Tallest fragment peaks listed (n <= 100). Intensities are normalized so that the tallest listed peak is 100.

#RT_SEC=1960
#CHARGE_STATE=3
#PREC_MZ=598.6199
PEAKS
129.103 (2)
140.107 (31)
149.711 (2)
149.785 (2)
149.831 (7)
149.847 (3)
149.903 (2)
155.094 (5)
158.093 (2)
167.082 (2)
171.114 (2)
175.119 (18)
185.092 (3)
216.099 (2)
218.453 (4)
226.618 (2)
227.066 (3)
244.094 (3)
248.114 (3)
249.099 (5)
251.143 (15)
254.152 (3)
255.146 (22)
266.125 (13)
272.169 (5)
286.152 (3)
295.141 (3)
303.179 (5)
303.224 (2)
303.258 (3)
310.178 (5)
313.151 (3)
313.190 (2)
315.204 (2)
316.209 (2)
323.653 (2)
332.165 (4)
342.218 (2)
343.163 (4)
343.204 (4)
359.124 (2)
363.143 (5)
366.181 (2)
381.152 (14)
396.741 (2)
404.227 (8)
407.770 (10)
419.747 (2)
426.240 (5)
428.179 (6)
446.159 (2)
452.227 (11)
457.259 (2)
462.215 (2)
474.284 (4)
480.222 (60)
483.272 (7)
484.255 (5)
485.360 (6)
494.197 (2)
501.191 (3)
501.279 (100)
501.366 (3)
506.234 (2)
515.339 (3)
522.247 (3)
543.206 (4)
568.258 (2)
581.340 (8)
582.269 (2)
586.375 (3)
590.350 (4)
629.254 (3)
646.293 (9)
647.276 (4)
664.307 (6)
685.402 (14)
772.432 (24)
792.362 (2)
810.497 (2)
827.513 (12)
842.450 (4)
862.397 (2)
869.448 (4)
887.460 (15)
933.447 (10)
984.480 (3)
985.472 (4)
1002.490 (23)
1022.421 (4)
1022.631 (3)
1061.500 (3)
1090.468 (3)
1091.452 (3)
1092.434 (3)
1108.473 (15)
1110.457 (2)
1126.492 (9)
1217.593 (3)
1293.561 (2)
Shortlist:
1. HQDVPSQDDSK[Propionyl]PTQR, probability 90%
Modified residues: propionylation on K11
Chemical formula: C73H116N24O29
Precursor mass error: +2.2 ppm
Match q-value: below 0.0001
Source protein: L-aminoadipate-semialdehyde dehydrogenase-phosphopantetheinyl transferase (AASDHPPT, Q9NRN7)
Location: 253-267
Taxon: Homo sapiens
Measured neutral mass: 1792.838 Da
Annotated peaks: 501.279 y4, 480.222 b4, 772.432 y6, 1002.490 y8, 175.119 y1, 251.143 y4²⁺, 887.460 y7, 381.152 b3, 685.402 y5, 266.125 b2, 452.227 a4, 646.293 b6-H2O, 404.227 y3, 483.272 y4-H2O, 428.179 int PSQD, 664.307 b6, 249.099 b2-NH3, 303.179 y2, 363.143 b3-H2O, 484.255 y4-NH3, 1022.421 b9, 647.276 b6-NH3, 869.448 y7-H2O, 343.204 y5²⁺, 343.163 int QDV, 543.206 int PSQDD, 984.480 y8-H2O, 286.152 y2-NH3, 1092.434 b10-NH3, 1091.452 b10-H2O, 185.092 int PS, 244.094 int QD, 313.151 int PSQ, 248.114 b2-H2O, 295.141 int PSQ-H2O, 323.653 b6-H2O²⁺, 462.215 b4-H2O, 158.093 y1-NH3, 792.362 b7, 167.082 int PS-H2O, 216.099 int SQ

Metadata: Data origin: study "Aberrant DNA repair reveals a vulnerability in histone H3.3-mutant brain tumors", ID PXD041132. Derived from Homo sapiens. Recorded for this sample: strain: U2OS; material: cells (histone gel bands from total extract). Enzyme: trypsin. The peptide ions were fragmented by HCD; the mass spectrometer was Q Exactive HF.